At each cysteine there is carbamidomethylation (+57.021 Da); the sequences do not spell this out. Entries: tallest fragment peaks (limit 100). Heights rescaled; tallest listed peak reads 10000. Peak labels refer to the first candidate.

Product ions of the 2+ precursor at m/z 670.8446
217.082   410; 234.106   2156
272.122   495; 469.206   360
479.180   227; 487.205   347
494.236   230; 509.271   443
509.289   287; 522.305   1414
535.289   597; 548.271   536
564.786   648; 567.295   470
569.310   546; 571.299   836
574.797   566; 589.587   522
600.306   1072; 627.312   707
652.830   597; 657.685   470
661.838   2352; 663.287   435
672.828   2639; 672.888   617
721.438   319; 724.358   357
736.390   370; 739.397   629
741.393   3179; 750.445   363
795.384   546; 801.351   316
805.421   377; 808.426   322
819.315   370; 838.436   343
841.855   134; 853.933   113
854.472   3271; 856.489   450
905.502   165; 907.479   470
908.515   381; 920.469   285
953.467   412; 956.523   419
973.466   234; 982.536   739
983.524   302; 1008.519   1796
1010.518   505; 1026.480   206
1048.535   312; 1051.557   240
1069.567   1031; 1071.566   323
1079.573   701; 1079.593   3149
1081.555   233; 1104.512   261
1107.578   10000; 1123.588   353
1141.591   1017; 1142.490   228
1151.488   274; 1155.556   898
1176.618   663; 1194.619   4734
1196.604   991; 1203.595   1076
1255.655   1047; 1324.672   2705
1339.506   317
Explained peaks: y2 +SQ at 234.106, y6 at 741.393, y7 +L at 854.472, y8 +Q at 982.536, y9 +S at 1069.567, y9++ at 535.289, b3 +AEA at 272.122, b6 +SQL at 600.306, b9 +GHK[hydroxyisobutyryl] at 1008.519, b10 +V at 1107.578, b11 +S at 1194.619, y2-NH3 at 217.082, y6-NH3 at 724.358, y9-H2O at 1051.557, y10-NH3 at 1123.588, b5-H2O at 469.206, b11-H2O at 1176.618, a10 at 1079.593, p-H2O++ at 661.838, int. LGHK[hydroxyisobutyryl] at 522.305
Candidate: AEASQLGHK[hydroxyisobutyryl]VSQ
Estimated probability: 90%
Elemental formula: C56H93N17O21
Precursor error: +1.1 ppm
Matched intensity: 57%
Bond coverage: 7 of 11
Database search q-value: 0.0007
Neutral mass: 1339.675 Da
Cleavage: one end was not made by the enzyme
Order not fixed by the main ion series: A1-A3, G7-K9

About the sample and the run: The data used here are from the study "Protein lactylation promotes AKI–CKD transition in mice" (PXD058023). The sample originates from Mus musculus. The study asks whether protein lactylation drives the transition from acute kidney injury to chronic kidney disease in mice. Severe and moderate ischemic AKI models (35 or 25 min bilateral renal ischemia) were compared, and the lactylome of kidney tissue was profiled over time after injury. Kidney tissue ground in liquid nitrogen and lysed in 8 M urea with deacetylase inhibitors (NAM, TSA). Proteins reduced with DTT, alkylated with iodoacetamide and digested with trypsin. Lactyl-lysine peptides enriched, analysed by LC-MS/MS on a timsTOF Pro. Recorded for this sample: material: kidney. The peptides come from proteins digested with trypsin. What were the spectra measured on? timsTOF Pro. Fragment m/z values are singly charged equivalents where a charge could be assigned, and as recorded otherwise.